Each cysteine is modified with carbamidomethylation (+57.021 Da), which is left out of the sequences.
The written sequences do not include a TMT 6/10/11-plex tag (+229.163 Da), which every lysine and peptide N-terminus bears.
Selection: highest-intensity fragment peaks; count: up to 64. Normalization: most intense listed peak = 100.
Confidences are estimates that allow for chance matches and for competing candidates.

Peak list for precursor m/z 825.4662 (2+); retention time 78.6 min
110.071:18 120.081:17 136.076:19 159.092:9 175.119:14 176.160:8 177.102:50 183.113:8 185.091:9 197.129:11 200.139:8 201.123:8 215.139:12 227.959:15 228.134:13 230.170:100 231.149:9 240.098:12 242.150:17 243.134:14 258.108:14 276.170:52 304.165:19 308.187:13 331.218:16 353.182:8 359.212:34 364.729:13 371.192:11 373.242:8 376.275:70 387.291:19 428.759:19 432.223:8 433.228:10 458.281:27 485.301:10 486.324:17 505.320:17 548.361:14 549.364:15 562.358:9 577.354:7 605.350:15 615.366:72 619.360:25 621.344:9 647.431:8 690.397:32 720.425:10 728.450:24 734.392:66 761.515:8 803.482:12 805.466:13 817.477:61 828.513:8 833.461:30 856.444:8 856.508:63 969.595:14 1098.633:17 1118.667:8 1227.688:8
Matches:
1) EVFEVPTGWK	99%
Calculated monoisotopic mass: 1648.9230 Da | Backbone bonds with an ion: 8 of 9 | Protein: Phosphoglucomutase 1 (Pgm1, Q9VUY9) | Organism: Drosophila melanogaster | Precursor neutral mass: 1648.918 Da
Matched peaks:
120.081 imm F
159.092 imm W
230.170 intact tag
331.218 a1
359.212 b1
376.275 y1
458.281 b2
562.358 y2
577.354 a3
605.350 b3
720.425 y4
734.392 b4
805.466 a5
817.477 y5
833.461 b5

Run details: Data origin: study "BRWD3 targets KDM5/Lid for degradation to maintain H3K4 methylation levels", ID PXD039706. Species of origin: Drosophila melanogaster. Sample details: material: embryos; time: 18-24 h after egg laying; extract: anti-HA immunoprecipitation; mixed conditions: BRWD3-HA IP and Oregon-R control IP, 3 replicates each. Protein cleavage by trypsin. The instrument was Orbitrap Fusion, and the fragmentation method was HCD.